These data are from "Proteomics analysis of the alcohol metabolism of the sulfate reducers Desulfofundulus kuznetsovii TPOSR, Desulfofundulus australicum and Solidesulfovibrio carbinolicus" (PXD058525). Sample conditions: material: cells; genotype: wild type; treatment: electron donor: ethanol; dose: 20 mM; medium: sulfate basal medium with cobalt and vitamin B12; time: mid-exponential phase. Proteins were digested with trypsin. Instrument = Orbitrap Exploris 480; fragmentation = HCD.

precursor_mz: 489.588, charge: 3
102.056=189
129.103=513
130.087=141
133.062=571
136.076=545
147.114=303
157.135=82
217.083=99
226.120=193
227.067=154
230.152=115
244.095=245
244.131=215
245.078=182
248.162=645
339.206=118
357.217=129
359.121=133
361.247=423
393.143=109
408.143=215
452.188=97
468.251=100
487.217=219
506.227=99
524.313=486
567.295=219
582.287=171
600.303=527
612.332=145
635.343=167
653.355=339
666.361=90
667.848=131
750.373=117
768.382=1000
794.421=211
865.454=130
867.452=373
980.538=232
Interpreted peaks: 102.056 [immonium E], 129.103 [y1-H2O], 130.087 [y1-NH3], 136.076 [immonium Y], 147.114 [y1], 217.083 [internal-DE-CO], 227.067 [b2-NH3], 230.152 [y2-H2O], 244.095 [b2], 244.131 [internal-DK], 245.078 [internal-DE], 248.162 [y2], 357.217 [internal-DKL], 359.121 [b3], 361.247 [y3], 408.143 [internal-DEY], 487.217 [b4], 524.313 [y4], 582.287 [b5-H2O], 600.303 [b5], 612.332 [y10++], 635.343 [y5-H2O], 653.355 [y5], 667.848 [y11-NH3++], 750.373 [y6-H2O], 768.382 [y6], 867.452 [y7], 980.538 [y8]
Match: DQDKLVDEYLTK
Match confidence: 99%
Cleavages seen: 10 of 11 | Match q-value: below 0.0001 | From protein: ATP synthase subunit b (atpF, A0A4P6HP38) | Measured neutral mass: 1465.742 Da